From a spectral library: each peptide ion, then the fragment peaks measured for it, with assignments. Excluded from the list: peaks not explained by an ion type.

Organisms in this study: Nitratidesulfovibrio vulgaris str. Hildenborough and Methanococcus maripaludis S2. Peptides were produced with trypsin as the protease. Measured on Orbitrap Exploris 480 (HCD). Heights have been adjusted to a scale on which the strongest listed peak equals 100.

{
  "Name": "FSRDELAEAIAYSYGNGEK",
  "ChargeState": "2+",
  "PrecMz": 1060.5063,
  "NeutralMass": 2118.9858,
  "mz_array": [129.103, 136.076, 147.113, 333.178, 447.220, 504.244, 506.235, 635.279, 667.307, 748.371, 754.340, 819.402, 917.402, 948.448, 988.441, 1019.479, 1051.506, 1051.994, 1101.521, 1104.570, 1132.568, 1172.560, 1203.605, 1338.673, 1366.669, 1372.642, 1453.714, 1616.758],
  "intensity_array": [28, 16, 25, 32, 19, 58, 15, 19, 40, 15, 75, 21, 49, 46, 81, 46, 81, 100, 19, 24, 92, 28, 67, 18, 66, 16, 27, 19],
  "label": ["y1-H2O", "immonium Y", "y1", "y3", "y4", "y5", "b4", "b5", "y6", "b6", "y7", "b7", "y8", "b8", "y9", "b9", "precursor-H2O^2", "precursor-NH3^2", "y10", "a10", "b10", "y11", "b11", "a12", "b12", "y13", "b13", "b14"]
}
Conf.: firm